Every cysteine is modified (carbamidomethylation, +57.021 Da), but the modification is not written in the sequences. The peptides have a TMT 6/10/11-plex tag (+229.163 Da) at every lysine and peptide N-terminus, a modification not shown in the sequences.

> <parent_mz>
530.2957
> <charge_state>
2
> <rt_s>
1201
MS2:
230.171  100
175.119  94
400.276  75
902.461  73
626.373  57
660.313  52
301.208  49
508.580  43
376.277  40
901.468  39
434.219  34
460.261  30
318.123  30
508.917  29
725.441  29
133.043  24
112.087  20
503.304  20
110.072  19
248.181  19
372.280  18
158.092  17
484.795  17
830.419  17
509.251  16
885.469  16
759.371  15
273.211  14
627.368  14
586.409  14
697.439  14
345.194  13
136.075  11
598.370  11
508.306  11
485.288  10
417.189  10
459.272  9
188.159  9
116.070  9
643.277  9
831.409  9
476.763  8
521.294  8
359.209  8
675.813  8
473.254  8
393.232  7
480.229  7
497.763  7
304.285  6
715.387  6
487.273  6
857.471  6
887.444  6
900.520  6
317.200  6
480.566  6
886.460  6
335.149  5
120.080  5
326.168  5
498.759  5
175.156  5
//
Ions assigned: {"y1 +R": 175.119, "y2 +C": 335.149, "y3 +V": 434.219, "y5 +PE": 660.313, "b1 +A": 301.208, "b2 +V": 400.276, "b4 +PE": 626.373, "b5 +V": 725.441, "b6 +C": 885.469, "y1-17": 158.092, "y2-17": 318.123, "y3-17": 417.189, "a1": 273.211, "a2": 372.280, "a6": 857.471, "prec-18(2+)": 521.294, "imm R-17": 112.087, "imm C(cam)": 133.043, "intact tag": 230.171}
Interpretation: AVPEVCR
Match confidence: 99%
Modifications: only the fixed ones | Formula: C42[13C]4H79N12[15N]O13S | Theoretical neutral mass: 1058.5746 Da | Error: +2.2 ppm | Intensity explained: 51% | Organism: Rattus norvegicus | Stretches of unproven order: P3-E4

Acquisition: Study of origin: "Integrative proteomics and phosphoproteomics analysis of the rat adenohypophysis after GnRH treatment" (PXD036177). Taxon: Rattus norvegicus. Sample details: material: adenohypophysis; multiplexed conditions: negative control and GnRH (gonadorelin) treated. Enzyme: trypsin. The spectra come from Q Exactive HF, and fragmentation was by HCD.